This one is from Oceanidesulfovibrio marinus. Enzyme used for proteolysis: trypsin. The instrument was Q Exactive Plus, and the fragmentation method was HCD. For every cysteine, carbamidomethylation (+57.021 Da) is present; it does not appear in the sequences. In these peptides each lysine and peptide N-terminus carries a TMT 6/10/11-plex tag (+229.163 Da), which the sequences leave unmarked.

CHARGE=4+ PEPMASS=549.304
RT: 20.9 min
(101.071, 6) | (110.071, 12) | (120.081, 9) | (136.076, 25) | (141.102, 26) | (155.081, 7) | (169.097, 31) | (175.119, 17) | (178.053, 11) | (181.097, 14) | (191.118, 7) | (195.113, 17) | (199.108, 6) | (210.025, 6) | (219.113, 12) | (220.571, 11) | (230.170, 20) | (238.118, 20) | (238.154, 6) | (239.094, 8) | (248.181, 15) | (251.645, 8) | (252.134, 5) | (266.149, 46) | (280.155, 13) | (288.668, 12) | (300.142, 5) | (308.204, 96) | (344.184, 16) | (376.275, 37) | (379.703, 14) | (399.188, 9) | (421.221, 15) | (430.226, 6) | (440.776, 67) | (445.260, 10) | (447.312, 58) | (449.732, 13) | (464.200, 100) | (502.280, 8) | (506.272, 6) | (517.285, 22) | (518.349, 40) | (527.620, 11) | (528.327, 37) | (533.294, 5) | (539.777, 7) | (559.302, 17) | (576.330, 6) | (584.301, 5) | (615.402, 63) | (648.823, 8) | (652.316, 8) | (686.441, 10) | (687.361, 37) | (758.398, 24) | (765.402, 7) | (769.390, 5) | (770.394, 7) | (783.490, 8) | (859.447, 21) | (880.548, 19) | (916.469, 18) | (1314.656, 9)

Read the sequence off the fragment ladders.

The 4+ precursor at m/z 549.304 corresponds to a neutral mass of 2193.187 Da.

The y-ion series, read from the C-terminus, with a start of 19.018 (water plus a proton):
y1 376.275: +357.257 = K(+229.16)
y2 447.312: +71.037 = A
y3 518.349: +71.037 = A
y4 615.402: +97.053 = P
y5 686.441: +71.039 = A
y6 783.490: +97.049 = P
y7 880.548: +97.058 = P
The last y ion falls 1313.65 short of MH+, which corresponds to a gap that this step does not resolve

Here is the b series, read from the N-terminus and starting from a proton (1.007):
b2 445.260: +444.253 = possibly N + T, or Q + S, after taking off the terminal +229.16 (order not shown)
b3 502.280: +57.020 = G
b4 559.302: +57.022 = G
b5 687.361: +128.059 = Q
b6 758.398: +71.037 = A
b7 859.447: +101.049 = T
b8 916.469: +57.022 = G
b? 1314.656: +398.187 = a gap that this step does not resolve

Result: [444.253 Da]GGQATG[398.187 Da]PPAPAAK, incomplete where a mass is shown.

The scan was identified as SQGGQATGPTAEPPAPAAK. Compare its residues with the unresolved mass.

The gap of 444.253 is (tmt)-SQ, calculated 444.254.
The gap of 398.187 is PTAE, calculated 398.180.
Whole peptide: calculated 2193.180 Da, measured 2193.187.

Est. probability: 99%
Matched peaks: 101.07 -> imm Q, 141.10 -> internal PA-CO, 155.08 -> internal GP, 169.10 -> internal PA, 181.10 -> internal PT-H2O, 195.11 -> internal PP, 199.11 -> internal PT, 230.17 -> tag ion, 266.15 -> internal PPA, 308.20 -> y4^2, 376.28 -> y1, 399.19 -> internal PTAE, 440.78 -> y7^2, 445.26 -> b2, 447.31 -> y2, 502.28 -> b3, 518.35 -> y3, 559.30 -> b4, 615.40 -> y4, 686.44 -> y5, 687.36 -> b5, 758.40 -> b6, 783.49 -> y6, 859.45 -> b7, 880.55 -> y7, 916.47 -> b8, 1314.66 -> b12